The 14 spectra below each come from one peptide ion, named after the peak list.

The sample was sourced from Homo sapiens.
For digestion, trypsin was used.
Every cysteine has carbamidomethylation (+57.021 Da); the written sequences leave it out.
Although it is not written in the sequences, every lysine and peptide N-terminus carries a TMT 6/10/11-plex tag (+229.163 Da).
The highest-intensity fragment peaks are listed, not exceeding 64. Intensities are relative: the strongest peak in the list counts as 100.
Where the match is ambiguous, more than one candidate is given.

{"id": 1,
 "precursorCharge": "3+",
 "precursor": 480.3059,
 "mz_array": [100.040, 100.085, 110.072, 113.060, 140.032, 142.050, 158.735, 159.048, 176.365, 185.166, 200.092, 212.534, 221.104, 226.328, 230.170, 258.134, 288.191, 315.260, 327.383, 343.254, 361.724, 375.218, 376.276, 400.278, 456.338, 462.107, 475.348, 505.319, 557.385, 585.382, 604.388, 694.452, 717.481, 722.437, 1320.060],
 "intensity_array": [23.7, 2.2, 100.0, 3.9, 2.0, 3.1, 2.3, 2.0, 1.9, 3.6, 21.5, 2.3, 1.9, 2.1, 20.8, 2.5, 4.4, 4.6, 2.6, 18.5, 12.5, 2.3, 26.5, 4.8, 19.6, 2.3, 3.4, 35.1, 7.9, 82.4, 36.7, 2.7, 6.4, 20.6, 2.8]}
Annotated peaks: 376.28: y1 +K | 505.32: y2 +E | 604.39: y3 +V | 343.25: b1 +L | 456.34: b2 +L | 585.38: b3 +E | 722.44: b4 +H | 361.72: b4²⁺ | 315.26: a1 | 557.39: a3 | 110.07: immonium H | 230.17: tag ion
Likeliest peptide: LLEHLVEK, probability 0.99
Neutral mass: 1437.896 Da
Residues the ladder does not order: none

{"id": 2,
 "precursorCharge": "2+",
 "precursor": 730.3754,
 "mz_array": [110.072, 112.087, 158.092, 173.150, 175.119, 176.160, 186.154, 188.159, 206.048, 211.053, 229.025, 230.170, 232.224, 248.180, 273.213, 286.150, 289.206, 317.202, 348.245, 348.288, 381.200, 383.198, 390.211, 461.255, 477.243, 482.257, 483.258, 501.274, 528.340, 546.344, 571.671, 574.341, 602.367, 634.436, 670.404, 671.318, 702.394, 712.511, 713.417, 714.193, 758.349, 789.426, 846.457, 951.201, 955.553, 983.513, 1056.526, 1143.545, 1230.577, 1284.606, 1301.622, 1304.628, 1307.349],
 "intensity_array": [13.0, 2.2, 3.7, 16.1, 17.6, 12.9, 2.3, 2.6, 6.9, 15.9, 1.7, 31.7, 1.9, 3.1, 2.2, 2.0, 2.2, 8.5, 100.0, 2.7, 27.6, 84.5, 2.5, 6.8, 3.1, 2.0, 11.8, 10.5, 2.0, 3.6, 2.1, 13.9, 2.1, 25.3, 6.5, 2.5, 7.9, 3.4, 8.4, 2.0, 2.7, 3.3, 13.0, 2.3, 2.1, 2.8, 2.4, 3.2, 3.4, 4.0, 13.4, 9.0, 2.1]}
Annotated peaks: 175.12: y1 +R | 390.21: y3 +SQ | 477.24: y4 +S | 671.32: y6 +GH | 758.35: y7 +S | 1056.53: y10 +GLQ | 1143.55: y11 +S | 317.20: b1 +S | 461.26: b3 +SG | 574.34: b4 +L | 702.39: b5 +Q | 789.43: b6 +S | 846.46: b7 +G | 983.51: b8 +H | 158.09: y1-NH3 | 286.15: y2-NH3 | 483.26: b8-H2O²⁺ | 289.21: a1 | 546.34: a4 | 110.07: immonium H | 112.09: immonium R-NH3 | 230.17: tag ion
Likeliest peptide: SSGLQSGHSSQR, probability 0.99
Neutral mass: 1458.736 Da
Residues the ladder does not order: S10-Q11

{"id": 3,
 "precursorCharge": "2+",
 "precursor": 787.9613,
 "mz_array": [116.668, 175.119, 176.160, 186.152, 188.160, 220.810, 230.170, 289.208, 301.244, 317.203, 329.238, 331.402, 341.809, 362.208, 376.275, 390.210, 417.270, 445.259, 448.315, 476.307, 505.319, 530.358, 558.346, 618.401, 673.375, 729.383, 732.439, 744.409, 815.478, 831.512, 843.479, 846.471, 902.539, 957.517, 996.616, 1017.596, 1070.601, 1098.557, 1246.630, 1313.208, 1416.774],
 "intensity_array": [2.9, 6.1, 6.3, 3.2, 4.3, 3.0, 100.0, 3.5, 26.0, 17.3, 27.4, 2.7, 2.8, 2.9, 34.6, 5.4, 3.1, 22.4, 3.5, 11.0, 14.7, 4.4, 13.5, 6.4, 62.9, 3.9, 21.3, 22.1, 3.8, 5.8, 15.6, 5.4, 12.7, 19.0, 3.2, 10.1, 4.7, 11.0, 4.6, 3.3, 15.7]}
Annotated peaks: 376.28: y1 +K | 505.32: y2 +E | 618.40: y3 +L | 732.44: y4 +N | 831.51: y5 +V | 902.54: y6 +A | 317.20: b1 +S | 445.26: b2 +Q | 558.35: b3 +L | 673.38: b4 +D | 744.41: b5 +A | 843.48: b6 +V | 957.52: b7 +N | 1070.60: b8 +L | 289.21: a1 | 417.27: a2 | 530.36: a3 | 815.48: a6 | 230.17: tag ion
Likeliest peptide: SQLDAVNLEK, probability 0.99
Neutral mass: 1573.908 Da
Residues the ladder does not order: none

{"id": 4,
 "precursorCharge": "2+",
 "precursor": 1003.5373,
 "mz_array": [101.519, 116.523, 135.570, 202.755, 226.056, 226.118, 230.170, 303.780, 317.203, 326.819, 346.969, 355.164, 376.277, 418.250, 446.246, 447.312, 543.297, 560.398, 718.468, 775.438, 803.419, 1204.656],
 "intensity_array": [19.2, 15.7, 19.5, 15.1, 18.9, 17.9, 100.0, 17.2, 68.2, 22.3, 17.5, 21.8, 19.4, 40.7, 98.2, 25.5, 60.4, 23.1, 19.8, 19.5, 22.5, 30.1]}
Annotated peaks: 376.28: y1 +K | 447.31: y2 +A | 560.40: y3 +L | 718.47: y5 +SA | 317.20: b1 +S | 446.25: b2 +E | 543.30: b3 +P | 803.42: b5 +PY | 418.25: a2 | 226.12: internal PQ | 355.16: internal PQE | 230.17: tag ion
Likeliest peptide: SEPPYPQEMSALAK, probability 0.99
Neutral mass: 2005.060 Da
Residues the ladder does not order: P4-Y5, P6-M9, S10-A11

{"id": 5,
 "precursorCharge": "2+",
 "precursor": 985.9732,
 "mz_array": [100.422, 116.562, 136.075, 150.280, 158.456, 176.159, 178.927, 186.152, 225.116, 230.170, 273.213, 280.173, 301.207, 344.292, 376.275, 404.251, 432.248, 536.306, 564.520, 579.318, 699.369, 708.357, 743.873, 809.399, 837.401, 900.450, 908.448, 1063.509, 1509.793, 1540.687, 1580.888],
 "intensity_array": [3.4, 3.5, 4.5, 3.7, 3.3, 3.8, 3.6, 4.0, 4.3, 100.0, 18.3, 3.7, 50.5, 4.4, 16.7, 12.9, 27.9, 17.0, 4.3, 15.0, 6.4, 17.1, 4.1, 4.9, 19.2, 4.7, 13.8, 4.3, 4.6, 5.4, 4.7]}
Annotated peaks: 376.28: y1 +K | 536.31: y2 +C | 699.37: y3 +Y | 900.45: y5 +SN | 1063.51: y6 +Y | 301.21: b1 +A | 432.25: b2 +M | 579.32: b3 +F | 708.36: b4 +E | 837.40: b5 +E | 273.21: a1 | 404.25: a2 | 136.08: immonium Y | 230.17: tag ion
Likeliest peptide: AMFEEAYSNYCK, probability 0.99
Neutral mass: 1969.932 Da
Residues the ladder does not order: S8-N9

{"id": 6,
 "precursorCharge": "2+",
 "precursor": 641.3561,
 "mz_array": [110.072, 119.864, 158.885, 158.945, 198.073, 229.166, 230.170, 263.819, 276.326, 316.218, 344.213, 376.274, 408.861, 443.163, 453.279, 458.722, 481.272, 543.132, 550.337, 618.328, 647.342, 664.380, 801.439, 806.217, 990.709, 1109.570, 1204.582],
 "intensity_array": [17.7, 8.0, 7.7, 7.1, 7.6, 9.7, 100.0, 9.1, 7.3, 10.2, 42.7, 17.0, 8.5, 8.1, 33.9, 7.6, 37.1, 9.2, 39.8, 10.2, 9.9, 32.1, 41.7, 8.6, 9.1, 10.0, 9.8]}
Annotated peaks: 376.27: y1 +K | 550.34: y3 +SS | 664.38: y4 +N | 801.44: y5 +H | 344.21: b1 +N | 481.27: b2 +H | 618.33: b3 +H | 316.22: a1 | 453.28: a2 | 110.07: immonium H | 230.17: tag ion
Likeliest peptide: NHHNSSK, probability 0.95
Neutral mass: 1280.698 Da
Residues the ladder does not order: none

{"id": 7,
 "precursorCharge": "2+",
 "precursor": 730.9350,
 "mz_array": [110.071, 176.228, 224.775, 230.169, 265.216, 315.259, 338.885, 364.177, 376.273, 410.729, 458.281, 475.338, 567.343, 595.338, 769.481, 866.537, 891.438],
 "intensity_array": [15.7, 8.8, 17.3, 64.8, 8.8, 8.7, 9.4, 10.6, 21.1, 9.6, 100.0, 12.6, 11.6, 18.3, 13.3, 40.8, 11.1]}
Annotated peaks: 376.27: y1 +K | 475.34: y2 +V | 769.48: y4 +FF | 866.54: y5 +P | 458.28: b2 +LD | 595.34: b3 +H | 315.26: a1 | 567.34: a3 | 110.07: immonium H | 230.17: tag ion
Likeliest peptide: LDHPFFVK, probability 0.99
Neutral mass: 1459.855 Da
Residues the ladder does not order: L1-D2

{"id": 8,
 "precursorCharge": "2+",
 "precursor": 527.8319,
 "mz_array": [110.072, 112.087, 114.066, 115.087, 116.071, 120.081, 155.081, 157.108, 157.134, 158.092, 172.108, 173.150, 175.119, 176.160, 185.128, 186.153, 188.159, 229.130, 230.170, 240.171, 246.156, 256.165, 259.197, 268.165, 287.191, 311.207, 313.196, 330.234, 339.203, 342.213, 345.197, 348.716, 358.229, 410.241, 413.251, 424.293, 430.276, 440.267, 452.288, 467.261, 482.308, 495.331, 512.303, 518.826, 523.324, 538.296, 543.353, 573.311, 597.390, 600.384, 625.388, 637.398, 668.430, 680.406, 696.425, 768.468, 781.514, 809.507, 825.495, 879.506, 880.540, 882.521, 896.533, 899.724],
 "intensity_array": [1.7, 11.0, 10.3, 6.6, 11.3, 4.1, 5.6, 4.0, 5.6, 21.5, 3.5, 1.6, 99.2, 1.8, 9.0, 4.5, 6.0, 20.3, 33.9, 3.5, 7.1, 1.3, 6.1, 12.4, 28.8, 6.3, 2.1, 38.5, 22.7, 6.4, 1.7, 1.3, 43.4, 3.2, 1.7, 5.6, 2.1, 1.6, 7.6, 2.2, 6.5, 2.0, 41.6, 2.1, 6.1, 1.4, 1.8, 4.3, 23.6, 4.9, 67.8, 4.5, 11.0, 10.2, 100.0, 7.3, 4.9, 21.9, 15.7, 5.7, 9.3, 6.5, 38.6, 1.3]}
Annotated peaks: 175.12: y1 +R | 246.16: y2 +A | 430.28: y4 +AL | 600.38: y6 +GL | 768.47: y8 +AP | 287.19: b1 +G | 358.23: b2 +A | 512.30: b4 +PG | 625.39: b5 +L | 696.43: b6 +A | 809.51: b7 +L | 880.54: b8 +A | 157.11: y1-H2O | 158.09: y1-NH3 | 229.13: y2-NH3 | 342.21: y3-NH3 | 413.25: y4-NH3 | 680.41: y7-NH3 | 259.20: a1 | 330.23: a2 | 597.39: a5 | 668.43: a6 | 781.51: a7 | 518.83: prec-H2O²⁺ | 155.08: internal PG | 157.13: internal LA-CO | 185.13: internal LA | 256.17: internal ALA | 268.17: internal PGL | 339.20: internal APGL | 452.29: internal PGLAL | 523.32: internal PGLALA | 112.09: immonium R-NH3 | 230.17: tag ion
Likeliest peptide: GAPGLALAR, probability 0.99
Neutral mass: 1053.649 Da
Residues the ladder does not order: none

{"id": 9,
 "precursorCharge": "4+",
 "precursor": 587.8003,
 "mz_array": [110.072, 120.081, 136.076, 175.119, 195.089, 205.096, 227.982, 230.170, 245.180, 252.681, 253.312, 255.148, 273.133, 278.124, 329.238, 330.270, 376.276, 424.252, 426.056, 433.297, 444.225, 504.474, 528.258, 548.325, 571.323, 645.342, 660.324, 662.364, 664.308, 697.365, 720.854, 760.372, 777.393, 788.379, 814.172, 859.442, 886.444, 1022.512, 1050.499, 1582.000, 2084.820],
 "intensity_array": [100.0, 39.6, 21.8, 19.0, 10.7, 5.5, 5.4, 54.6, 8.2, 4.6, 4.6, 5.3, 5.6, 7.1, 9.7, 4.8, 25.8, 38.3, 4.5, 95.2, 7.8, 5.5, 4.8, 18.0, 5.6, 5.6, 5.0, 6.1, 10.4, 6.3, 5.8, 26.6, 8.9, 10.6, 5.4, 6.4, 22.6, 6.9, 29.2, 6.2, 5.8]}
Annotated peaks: 376.28: y1 +K | 433.30: y2 +G | 548.33: y3 +D | 662.36: y4 +N | 777.39: y5 +D | 424.25: b2 +GH | 571.32: b3 +F | 788.38: b5 +GC | 444.23: b6²⁺ +V | 1050.50: b7 +Y | 645.34: y4-NH3 | 760.37: y5-NH3 | 1022.51: y16-H2O²⁺ | 664.31: b10-H2O²⁺ | 720.85: b11-H2O²⁺ | 195.09: internal HG | 205.10: internal FG | 110.07: immonium H | 120.08: immonium F | 136.08: immonium Y | 230.17: tag ion
Likeliest peptide: GHFGCVYHGTLLDNDGK, probability 0.99
Neutral mass: 2347.172 Da
Residues the ladder does not order: G1-H2, G4-C5, H8-L12

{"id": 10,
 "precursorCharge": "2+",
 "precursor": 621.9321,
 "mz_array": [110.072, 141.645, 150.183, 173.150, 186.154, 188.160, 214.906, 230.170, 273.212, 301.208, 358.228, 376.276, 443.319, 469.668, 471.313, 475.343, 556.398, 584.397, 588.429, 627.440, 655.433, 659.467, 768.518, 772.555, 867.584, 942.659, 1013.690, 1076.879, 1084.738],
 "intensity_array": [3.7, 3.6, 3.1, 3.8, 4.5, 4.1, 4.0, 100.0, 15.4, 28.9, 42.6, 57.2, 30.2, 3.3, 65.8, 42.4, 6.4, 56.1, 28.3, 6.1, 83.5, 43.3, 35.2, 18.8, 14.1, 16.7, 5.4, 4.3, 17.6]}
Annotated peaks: 376.28: y1 +K | 475.34: y2 +V | 588.43: y3 +I | 659.47: y4 +A | 772.56: y5 +L | 443.32: y6²⁺ +L | 942.66: y7 +G | 301.21: b1 +A | 358.23: b2 +G | 471.31: b3 +L | 584.40: b4 +L | 655.43: b5 +A | 768.52: b6 +I | 867.58: b7 +V | 273.21: a1 | 556.40: a4 | 627.44: a5 | 230.17: tag ion
Likeliest peptide: AGLLAIVK, probability 0.99
Neutral mass: 1241.850 Da
Residues the ladder does not order: none

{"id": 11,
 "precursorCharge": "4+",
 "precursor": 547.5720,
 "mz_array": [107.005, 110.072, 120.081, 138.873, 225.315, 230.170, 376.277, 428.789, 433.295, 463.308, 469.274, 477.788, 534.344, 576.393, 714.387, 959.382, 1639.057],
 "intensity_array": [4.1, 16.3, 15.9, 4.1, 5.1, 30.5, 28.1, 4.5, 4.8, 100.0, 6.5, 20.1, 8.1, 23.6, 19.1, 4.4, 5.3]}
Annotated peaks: 376.28: y1 +K | 463.31: y2 +S | 576.39: y3 +I | 477.79: b6²⁺ | 714.39: b10²⁺ | 469.27: b6-NH3²⁺ | 120.08: immonium F | 230.17: tag ion
Likeliest peptide: RSLRPDPNFDALISK, probability 0.90
Neutral mass: 2186.259 Da
Residues the ladder does not order: R1-D6, P7-D10, A11-L12

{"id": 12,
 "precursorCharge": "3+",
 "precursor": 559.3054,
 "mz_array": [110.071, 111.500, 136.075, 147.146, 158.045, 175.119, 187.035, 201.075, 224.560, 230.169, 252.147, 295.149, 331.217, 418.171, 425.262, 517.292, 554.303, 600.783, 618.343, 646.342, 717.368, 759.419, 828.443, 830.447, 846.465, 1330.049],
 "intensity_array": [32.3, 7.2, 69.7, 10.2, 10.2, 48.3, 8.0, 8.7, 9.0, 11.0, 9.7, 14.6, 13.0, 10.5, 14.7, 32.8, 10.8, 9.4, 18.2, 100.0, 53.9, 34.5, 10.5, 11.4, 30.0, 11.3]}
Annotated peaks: 175.12: y1 +R | 425.26: y3 +LH | 554.30: y4 +E | 717.37: y5 +Y | 830.45: y6 +L | 331.22: b1 +T | 517.29: b2 +W | 646.34: b3 +E | 759.42: b4 +L | 846.47: b5 +S | 295.15: y2-NH3 | 828.44: b5-H2O | 618.34: a3 | 110.07: immonium H | 136.08: immonium Y | 230.17: tag ion
Likeliest peptide: TWELSLYELHR, probability 0.99
Neutral mass: 1674.894 Da
Residues the ladder does not order: L9-H10

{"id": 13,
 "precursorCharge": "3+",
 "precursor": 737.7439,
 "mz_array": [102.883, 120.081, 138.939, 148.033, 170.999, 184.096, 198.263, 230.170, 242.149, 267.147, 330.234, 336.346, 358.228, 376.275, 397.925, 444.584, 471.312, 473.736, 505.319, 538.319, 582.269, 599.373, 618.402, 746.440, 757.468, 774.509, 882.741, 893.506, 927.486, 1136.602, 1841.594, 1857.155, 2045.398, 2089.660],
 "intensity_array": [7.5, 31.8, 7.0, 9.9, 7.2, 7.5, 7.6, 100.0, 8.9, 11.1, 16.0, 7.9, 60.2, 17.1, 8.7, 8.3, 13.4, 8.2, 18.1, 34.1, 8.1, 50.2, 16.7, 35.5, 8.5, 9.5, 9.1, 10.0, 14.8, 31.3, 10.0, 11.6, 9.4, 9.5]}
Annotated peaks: 376.28: y1 +K | 505.32: y2 +E | 618.40: y3 +I | 774.51: y4 +R | 538.32: y7²⁺ +VSD | 358.23: b1 +Q | 471.31: b2 +L | 599.37: b3 +Q | 746.44: b4 +F | 893.51: b5 +F | 1136.60: b7 +QD | 757.47: y4-NH3 | 330.23: a1 | 242.15: internal LQ | 120.08: immonium F | 230.17: tag ion
Likeliest peptide: QLQFFQDVSDRIEK, probability 0.99
Neutral mass: 2210.210 Da
Residues the ladder does not order: Q6-D7, V8-D10

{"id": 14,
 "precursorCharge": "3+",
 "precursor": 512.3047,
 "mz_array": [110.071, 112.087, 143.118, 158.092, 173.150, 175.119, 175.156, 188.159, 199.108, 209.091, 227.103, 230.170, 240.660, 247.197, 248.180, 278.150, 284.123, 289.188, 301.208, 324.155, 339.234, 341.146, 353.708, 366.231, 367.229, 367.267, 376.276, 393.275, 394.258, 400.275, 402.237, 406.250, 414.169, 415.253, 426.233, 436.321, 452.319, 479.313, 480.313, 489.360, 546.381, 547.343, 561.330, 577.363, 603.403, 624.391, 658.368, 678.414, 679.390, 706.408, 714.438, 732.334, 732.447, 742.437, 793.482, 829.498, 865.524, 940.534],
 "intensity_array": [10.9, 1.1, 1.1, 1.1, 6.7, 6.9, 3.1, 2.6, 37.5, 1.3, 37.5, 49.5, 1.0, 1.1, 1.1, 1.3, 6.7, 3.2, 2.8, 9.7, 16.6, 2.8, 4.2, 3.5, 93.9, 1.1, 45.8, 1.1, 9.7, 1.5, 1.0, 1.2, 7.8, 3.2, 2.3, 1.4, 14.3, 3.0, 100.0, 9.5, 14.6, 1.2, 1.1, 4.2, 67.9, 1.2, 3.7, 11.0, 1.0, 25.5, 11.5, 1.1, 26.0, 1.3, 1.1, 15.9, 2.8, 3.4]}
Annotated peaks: 376.28: y1 +K | 489.36: y2 +L | 546.38: y3 +G | 603.40: y4 +G | 732.45: y5 +E | 829.50: y6 +P | 415.25: y6²⁺ | 367.23: b1 +H | 480.31: b2 +L | 240.66: b2²⁺ | 577.36: b3 +P | 289.19: b3²⁺ | 706.41: b4 +E | 353.71: b4²⁺ | 402.24: b5²⁺ +P | 714.44: y5-H2O | 406.25: y6-H2O²⁺ | 940.53: y7-H2O | 339.23: a1 | 452.32: a2 | 678.41: a4 | 199.11: internal PE-CO | 209.09: internal PE-H2O | 227.10: internal PE | 284.12: internal PEG | 324.16: internal PEP | 341.15: internal PEGG | 110.07: immonium H | 230.17: tag ion
Likeliest peptide: HLPEPEGGLK, probability 0.99
Neutral mass: 1533.892 Da
Residues the ladder does not order: none